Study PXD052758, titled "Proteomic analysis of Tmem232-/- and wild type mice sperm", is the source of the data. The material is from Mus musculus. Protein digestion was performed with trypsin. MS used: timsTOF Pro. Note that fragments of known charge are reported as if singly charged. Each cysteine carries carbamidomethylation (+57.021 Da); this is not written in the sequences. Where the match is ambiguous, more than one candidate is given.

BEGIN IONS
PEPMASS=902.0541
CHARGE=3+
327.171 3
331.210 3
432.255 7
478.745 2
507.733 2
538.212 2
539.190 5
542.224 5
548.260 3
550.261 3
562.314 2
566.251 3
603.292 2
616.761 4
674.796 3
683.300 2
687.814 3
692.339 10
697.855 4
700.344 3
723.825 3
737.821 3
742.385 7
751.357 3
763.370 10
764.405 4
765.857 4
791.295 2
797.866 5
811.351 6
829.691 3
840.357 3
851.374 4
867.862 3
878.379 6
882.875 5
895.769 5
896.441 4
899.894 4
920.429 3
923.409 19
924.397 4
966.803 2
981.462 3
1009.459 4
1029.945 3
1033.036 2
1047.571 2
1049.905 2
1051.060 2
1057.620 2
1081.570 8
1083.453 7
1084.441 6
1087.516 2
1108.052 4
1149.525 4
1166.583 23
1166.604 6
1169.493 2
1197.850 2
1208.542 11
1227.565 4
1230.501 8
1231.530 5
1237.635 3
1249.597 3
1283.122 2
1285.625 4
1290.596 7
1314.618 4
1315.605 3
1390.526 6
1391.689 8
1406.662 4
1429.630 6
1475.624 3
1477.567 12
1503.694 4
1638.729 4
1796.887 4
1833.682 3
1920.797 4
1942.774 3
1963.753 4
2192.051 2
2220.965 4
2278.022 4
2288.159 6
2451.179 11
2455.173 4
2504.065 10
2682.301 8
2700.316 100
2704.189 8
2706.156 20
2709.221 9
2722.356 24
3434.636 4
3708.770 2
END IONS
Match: GVTSLHFNQDQSCFCCAMETGVR (prob. 0.99)
PTMs: only the fixed ones; Elemental formula: C110H170N34O38S4; Theoretical neutral mass: 2703.1298 Da; Matched intensity: 20%; Bonds covered: 11 of 22; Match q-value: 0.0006; Precursor neutral mass: 2703.140 Da; Order not fixed by the main ion series: G1-F7, N8-D10, M18-E19, G21-R23
Annotated peaks:
331.210  y_3 +GVR
432.255  y_4 +T
692.339  y_6 +ME
763.370  y_7 +A
923.409  y_8 +C
1083.453  y_9 +C
542.224  y_9(2+)
1230.501  y_10 +F
1390.526  y_11 +C
1477.567  y_12 +S
742.385  b_7
550.261  b_10(2+) +NQD
1227.565  b_11 +Q
1314.618  b_12 +S
737.821  b_13(2+) +C
811.351  b_14(2+) +F
327.171  b_4-18
882.875  b_15-17(2+)